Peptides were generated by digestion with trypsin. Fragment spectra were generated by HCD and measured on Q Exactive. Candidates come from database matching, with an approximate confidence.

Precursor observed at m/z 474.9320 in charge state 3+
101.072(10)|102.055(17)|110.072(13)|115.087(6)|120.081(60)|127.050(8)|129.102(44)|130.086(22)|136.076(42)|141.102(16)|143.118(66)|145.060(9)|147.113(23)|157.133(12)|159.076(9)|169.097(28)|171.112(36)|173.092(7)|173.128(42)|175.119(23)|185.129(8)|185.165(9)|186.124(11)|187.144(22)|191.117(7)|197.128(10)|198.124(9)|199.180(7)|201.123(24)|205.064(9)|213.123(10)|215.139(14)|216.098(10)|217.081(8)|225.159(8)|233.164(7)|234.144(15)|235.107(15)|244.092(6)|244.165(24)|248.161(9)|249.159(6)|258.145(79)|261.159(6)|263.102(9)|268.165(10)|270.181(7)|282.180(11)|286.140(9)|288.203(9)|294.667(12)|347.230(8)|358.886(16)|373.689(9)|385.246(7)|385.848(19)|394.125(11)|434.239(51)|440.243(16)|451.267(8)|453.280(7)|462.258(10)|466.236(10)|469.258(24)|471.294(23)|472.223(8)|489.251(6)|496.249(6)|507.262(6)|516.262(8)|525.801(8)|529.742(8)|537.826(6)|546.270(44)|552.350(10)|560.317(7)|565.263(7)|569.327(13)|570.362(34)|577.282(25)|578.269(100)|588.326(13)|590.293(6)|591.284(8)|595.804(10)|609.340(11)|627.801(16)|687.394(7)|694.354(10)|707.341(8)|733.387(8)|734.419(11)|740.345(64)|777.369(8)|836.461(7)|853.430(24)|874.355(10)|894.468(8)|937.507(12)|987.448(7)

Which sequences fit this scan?
GKATLVIYDDLSK (prob. 99%)

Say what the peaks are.
  740.35 y_6
  120.08 b_3-H2O^2
  129.10 y_1-H2O
  136.08 immonium Y
  570.36 b_6
  169.10 b_2-NH3
  577.28 y_5
  469.26 precursor-NH3^3
  853.43 y_7
  147.11 y_1
  471.29 b_5
  130.09 y_1-NH3
  234.14 y_2
  394.13 int. YDD
  186.12 b_2
  552.35 b_6-H2O
  462.26 y_4
  347.23 y_3
  385.25 int. ATLV
  453.28 b_5-H2O